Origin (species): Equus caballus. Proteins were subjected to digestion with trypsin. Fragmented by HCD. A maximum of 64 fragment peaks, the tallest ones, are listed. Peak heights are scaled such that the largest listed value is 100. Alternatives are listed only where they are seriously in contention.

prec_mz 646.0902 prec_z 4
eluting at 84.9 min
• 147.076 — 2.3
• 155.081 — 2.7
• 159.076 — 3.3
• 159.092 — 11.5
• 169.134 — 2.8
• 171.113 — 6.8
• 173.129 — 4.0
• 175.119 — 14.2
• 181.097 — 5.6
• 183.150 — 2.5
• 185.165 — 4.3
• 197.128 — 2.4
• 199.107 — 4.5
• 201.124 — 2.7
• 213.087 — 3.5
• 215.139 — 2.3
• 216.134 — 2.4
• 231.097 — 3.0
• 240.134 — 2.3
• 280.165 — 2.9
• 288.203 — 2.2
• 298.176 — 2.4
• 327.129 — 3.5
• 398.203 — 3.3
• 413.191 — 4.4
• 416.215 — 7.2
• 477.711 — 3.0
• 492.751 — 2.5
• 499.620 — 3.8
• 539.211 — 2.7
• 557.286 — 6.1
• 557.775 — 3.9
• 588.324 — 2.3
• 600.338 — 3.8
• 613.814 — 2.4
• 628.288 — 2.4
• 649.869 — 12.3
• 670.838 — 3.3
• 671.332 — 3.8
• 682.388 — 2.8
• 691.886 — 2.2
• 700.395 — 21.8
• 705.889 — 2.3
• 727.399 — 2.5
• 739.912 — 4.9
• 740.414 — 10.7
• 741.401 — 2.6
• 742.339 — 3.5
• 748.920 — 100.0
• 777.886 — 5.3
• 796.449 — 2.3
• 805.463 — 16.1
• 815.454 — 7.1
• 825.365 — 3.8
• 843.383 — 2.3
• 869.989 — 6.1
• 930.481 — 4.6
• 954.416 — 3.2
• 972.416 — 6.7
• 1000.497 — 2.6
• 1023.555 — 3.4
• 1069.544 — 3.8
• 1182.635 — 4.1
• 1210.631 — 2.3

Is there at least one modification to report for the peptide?
No, none to report.

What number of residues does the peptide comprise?
22 residues.

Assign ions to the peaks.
[(175.119, "y1"), (288.203, "y2"), (588.324, "y4"), (815.454, "y6"), (930.481, "y7"), (600.338, "y9++"), (649.869, "y10++"), (700.395, "y11++"), (748.920, "y12++"), (499.620, "y12+++"), (805.463, "y13++"), (869.989, "y14++"), (159.076, "b2"), (416.215, "b4"), (628.288, "b6"), (742.339, "b7"), (843.383, "b8"), (972.416, "b9"), (1069.544, "y8-NH3"), (1182.635, "y9-NH3"), (691.886, "y11-NH3++"), (739.912, "y12-H2O++"), (740.414, "y12-NH3++"), (796.449, "y13-H2O++"), (398.203, "b4-H2O"), (825.365, "b8-H2O"), (413.191, "b8-H2O++"), (954.416, "b9-H2O"), (477.711, "b9-H2O++"), (171.113, "int PT-CO"), (173.129, "int TV-CO"), (181.097, "int PT-H2O"), (199.107, "int PT"), (201.124, "int TV"), (213.087, "int PD"), (216.134, "int SK"), (231.097, "int TE"), (280.165, "int PTV-H2O"), (298.176, "int PTV"), (327.129, "int PDN"), (682.388, "int PTVIRD"), (159.092, "imm(W)")]

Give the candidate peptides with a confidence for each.
ASKEPDNTELPTVIRDNINWLR (confidence 0.99)

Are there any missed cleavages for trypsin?
2 found, after K3 and R15.